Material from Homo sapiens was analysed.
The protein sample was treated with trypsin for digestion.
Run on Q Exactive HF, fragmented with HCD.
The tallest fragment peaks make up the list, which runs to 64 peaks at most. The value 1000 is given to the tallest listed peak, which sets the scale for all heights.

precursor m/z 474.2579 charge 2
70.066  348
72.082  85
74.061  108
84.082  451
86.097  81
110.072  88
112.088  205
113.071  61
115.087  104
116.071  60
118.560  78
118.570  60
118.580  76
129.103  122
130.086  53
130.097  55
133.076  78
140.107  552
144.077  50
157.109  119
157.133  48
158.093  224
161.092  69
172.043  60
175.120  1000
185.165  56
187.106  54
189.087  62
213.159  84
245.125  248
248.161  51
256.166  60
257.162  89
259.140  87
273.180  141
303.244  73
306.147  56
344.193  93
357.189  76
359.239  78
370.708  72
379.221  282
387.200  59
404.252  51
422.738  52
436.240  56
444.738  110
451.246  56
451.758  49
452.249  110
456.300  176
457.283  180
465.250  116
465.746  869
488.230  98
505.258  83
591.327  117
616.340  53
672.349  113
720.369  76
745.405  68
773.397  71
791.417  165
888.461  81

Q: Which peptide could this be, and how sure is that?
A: RAEMK(prop)TR (90%)

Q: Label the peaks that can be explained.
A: 175.120 is y1 | 591.327 is y4 | 720.369 is y5 | 791.417 is y6 | 357.189 is b3 | 488.230 is b4 | 672.349 is b5 | 773.397 is b6 | 387.200 is b6 2+ | 157.109 is y1-H2O | 158.093 is y1-NH3 | 259.140 is y2-NH3 | 745.405 is a6 | 465.250 is precursor-H2O 2+ | 465.746 is precursor-NH3 2+ | 74.061 is Imm-T | 112.088 is Imm-R-NH3